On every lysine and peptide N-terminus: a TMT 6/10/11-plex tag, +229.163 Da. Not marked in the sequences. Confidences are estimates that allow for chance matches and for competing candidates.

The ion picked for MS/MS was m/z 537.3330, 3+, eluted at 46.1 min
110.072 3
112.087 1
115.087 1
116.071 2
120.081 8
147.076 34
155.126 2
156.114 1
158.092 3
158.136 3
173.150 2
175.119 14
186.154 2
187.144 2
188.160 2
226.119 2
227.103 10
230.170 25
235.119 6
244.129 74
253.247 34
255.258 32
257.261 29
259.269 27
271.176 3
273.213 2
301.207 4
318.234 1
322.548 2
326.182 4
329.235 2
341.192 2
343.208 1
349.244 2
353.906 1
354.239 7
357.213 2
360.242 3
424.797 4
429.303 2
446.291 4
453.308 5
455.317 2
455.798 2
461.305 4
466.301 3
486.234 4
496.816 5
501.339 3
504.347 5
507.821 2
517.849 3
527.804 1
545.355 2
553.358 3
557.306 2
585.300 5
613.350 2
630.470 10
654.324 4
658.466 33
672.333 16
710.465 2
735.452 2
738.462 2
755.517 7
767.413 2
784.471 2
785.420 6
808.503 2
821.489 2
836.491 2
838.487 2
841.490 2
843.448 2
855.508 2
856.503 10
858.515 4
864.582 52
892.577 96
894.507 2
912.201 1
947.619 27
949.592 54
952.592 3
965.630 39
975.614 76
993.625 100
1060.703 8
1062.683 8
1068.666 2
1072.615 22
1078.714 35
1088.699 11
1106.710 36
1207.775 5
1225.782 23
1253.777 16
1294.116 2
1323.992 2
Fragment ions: 147.076 y1, 244.129 y2, 357.213 y3, 301.207 b1, 658.466 b2, 755.517 b3, 892.577 b4, 993.625 b5, 1106.710 b6, 1253.777 b7, 226.119 y2-H2O, 227.103 y2-NH3, 975.614 b5-H2O, 1088.699 b6-H2O, 273.213 a1, 630.470 a2, 864.582 a4, 965.630 a5, 1078.714 a6, 1225.782 a7, 235.119 PH internal, 455.317 KP internal, 110.072 Imm-H, 120.081 Imm-F, 230.170 cleaved tag
Leading candidate: AKPHTIFLPQ
Confidence: 99%
PTMs: only the fixed ones; Explained intensity: 61%

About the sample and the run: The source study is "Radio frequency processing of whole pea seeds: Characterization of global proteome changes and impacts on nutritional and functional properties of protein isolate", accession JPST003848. Sample species: Lathyrus oleraceus subsp. oleraceus. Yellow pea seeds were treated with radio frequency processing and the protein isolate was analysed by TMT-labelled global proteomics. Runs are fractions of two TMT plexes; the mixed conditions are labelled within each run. Cleavage enzyme: trypsin. Which instrument? Q Exactive.